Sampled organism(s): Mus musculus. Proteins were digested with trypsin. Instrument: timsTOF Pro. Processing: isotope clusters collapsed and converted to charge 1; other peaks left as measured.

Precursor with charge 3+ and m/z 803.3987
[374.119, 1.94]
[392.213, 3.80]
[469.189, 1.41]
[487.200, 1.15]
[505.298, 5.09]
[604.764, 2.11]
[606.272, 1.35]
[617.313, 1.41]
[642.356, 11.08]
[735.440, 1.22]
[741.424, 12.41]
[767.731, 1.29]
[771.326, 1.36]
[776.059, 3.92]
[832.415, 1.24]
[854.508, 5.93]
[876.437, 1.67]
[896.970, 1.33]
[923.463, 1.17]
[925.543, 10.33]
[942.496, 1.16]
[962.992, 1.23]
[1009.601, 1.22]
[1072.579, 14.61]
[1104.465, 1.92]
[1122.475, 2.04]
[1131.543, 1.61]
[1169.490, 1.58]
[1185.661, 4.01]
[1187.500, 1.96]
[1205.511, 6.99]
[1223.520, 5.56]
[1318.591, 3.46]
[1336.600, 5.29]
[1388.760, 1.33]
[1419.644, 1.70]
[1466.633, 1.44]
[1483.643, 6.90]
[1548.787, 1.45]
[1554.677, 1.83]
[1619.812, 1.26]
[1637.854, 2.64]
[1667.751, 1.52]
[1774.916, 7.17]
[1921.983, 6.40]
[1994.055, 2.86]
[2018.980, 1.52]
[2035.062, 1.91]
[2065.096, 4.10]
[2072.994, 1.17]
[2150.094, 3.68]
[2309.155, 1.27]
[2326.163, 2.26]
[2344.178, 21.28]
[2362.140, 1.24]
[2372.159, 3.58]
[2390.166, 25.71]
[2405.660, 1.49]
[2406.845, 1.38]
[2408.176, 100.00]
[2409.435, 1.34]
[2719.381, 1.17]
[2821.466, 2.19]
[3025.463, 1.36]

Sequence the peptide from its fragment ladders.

The precursor sits at m/z 803.3987 with charge 3+, so the neutral mass is 2407.174 Da.

y-ion ladder, read starting at the C-terminus, from H2O plus a proton (19.018):
y ion 392.213: +373.195 = a gap of unknown composition
y ion 505.298: +113.085 = L/I
y ion 642.356: +137.058 = H
y ion 741.424: +99.068 = V
y ion 854.508: +113.084 = L/I
y ion 925.543: +71.035 = A
y ion 1072.579: +147.036 = M(+15.99)
y ion 1185.661: +113.082 = L/I
y ion 1637.854: +452.193 = a gap of unknown composition
y ion 1774.916: +137.062 = H
y ion 1921.983: +147.067 = F
y ion 2035.062: +113.079 = L/I
y ion 2150.094: +115.032 = D
The whole peptide (MH+) lies 258.09 above the last y ion, matching possibly E + E

Reading from the N-terminal end, the b series starts at a proton (1.007):
b ion 374.119: +373.112 = a gap of unknown composition
b ion 487.200: +113.081 = L/I
b ion 771.326: +284.126 = a gap (could be F + H, in either order)
b ion 1122.475: +351.149 = a gap of unknown composition
b ion 1223.520: +101.045 = T
b ion 1336.600: +113.080 = L/I
b ion 1483.643: +147.043 = M(+15.99)
b ion 1554.677: +71.034 = A
b ion 1667.751: +113.074 = L/I

Together the steps give [gap 258.09]DLFH[gap 351.149]TLM[Oxidation]ALVHL[gap 373.195], with each open stretch written as its mass. Each L may be isoleucine.

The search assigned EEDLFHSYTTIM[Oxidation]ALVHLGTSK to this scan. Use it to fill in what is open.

258.09 Da is EE, whose residues add up to 258.085.
351.149 Da is SYT, whose residues add up to 351.143.
373.195 Da is GTSK, whose residues add up to 373.196.
The peptide's calculated mass is 2407.173 Da.

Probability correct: 99%
Annotated peaks: {"p": 2408.18, "y10": 1072.58, "y7": 741.42, "y6": 642.36, "y9": 925.54, "y16": 1774.92, "b10-H2O": 1205.51, "b12": 1483.64, "y17": 1921.98, "y8": 854.51, "b10": 1223.52, "b11": 1336.60, "y5": 505.30, "y11": 1185.66, "y4": 392.21, "y19": 2150.09, "b11-H2O": 1318.59, "y15": 1637.85, "b9": 1122.48, "b3": 374.12, "b9-H2O": 1104.47, "y18": 2035.06, "b13": 1554.68, "b12-CH4SO": 1419.64, "b20^2": 1131.54, "b14": 1667.75, "b4-H2O": 469.19, "b6": 771.33, "b4": 487.20}